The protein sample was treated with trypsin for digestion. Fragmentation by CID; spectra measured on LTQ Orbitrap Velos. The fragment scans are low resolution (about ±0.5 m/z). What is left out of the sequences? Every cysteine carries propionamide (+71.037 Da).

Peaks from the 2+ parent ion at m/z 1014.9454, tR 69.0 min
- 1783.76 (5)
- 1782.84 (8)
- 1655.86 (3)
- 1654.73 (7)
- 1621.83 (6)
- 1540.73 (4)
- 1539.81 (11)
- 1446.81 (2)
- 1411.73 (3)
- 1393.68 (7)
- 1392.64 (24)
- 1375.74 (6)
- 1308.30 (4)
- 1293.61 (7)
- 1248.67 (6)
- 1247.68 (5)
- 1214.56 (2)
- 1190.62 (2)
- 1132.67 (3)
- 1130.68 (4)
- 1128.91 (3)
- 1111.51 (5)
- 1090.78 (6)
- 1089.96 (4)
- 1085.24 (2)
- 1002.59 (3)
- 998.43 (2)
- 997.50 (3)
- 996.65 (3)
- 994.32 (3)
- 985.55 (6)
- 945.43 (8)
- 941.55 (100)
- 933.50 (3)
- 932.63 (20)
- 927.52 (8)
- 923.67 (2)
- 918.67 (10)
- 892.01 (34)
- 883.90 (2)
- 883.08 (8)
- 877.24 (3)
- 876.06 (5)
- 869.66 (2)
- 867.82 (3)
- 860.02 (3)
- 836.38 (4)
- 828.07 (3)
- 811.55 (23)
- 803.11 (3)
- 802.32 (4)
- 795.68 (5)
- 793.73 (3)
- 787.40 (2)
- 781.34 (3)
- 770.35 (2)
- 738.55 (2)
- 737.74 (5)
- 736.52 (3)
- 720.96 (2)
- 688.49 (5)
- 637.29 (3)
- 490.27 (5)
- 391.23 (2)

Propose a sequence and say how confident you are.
{"DYEPLYHPDYVFDQVE": "confident"}

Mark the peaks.
490.27 y4+
637.29 y5+ +F
736.52 y6+ +V
1111.51 y9+ +PDY
1248.67 y10+ +H
1411.73 y11+ +Y
1621.83 y13+ +PL
811.55 y13++
876.06 y14++ +E
781.34 b6+
918.67 b7+ +H
1130.68 b9+ +PD
1293.61 b10+ +Y
1392.64 b11+ +V
1539.81 b12+ +F
1654.73 b13+ +D
1782.84 b14+ +Q
892.01 b14++
941.55 b15++ +V
932.63 b15-H2O++
1540.73 b12+ isotope
1655.86 b13+ isotope
1783.76 b14+ isotope